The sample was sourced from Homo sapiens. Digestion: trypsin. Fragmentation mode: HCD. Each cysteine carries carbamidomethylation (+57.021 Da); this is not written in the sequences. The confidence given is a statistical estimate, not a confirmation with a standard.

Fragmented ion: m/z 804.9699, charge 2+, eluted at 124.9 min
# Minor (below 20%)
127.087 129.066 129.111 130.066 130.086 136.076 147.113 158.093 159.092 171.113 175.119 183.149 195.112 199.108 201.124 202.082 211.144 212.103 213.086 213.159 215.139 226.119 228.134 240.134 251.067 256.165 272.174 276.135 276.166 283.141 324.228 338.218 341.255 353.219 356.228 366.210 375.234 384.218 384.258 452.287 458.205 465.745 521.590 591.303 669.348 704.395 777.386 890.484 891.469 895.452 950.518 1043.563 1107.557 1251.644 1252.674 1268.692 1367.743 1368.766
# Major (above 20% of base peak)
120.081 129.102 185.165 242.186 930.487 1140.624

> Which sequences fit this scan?
  LKVQPIPELSELSR (confidence 99%)

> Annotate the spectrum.
y1-NH3+ (158.093); y1+ (175.119); int(PI-CO) (183.149); int(LS) (201.124); int(PI) (211.144); int(QP) (226.119); int(VQ) (228.134); b2+ (242.186); b3-NH3+ (324.228); b3+ (341.255); int(KVQ) (356.228); y3+ (375.234); b4-NH3+ (452.287); y8++ (465.745); y5+ (591.303); int(PELSEL) (669.348); y6+ (704.395); y8+ (930.487); y9+ (1043.563); y10+ (1140.624); y11-NH3+ (1251.644); y11+ (1268.692); y12+ (1367.743)

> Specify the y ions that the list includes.
y1, y3, y5, y6, y8, y9, y10, y11 and y12.

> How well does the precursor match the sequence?
The calculated value is m/z 804.9696, and the resulting error is +0.4 ppm.

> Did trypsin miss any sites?
1 missed, following K2.